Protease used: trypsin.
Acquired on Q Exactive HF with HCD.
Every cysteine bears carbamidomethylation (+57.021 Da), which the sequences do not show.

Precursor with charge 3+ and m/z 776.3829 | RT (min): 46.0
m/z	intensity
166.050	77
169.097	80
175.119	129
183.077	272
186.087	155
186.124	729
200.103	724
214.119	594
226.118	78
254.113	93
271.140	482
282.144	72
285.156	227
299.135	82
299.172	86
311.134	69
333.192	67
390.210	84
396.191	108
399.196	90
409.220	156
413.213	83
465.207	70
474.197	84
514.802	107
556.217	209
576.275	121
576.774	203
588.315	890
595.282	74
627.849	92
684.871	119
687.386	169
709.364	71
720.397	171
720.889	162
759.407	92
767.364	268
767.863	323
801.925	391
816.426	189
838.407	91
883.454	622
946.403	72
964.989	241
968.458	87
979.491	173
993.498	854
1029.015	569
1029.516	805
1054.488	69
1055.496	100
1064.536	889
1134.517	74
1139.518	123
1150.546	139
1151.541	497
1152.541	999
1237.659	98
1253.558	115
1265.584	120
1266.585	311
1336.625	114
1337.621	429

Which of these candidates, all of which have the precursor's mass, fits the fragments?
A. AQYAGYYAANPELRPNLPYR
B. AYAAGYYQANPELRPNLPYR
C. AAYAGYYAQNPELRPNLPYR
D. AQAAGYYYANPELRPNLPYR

D fits best.

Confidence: fairly high
Peak labels: 175.119 = y1, 183.077 = b2-17, 200.103 = b2, 254.113 = b3-17, 271.140 = b3, 399.196 = b5, 514.802 = y8^2, 627.849 = y10^2, 684.871 = y11^2, 720.397 = y12^2, 759.407 = y6, 801.925 = y13^2, 883.454 = y14^2, 964.989 = y15^2, 993.498 = y16^2, 1029.015 = y17^2, 1029.516 = y17^2 M+1, 1064.536 = y18^2, 1237.659 = y10-17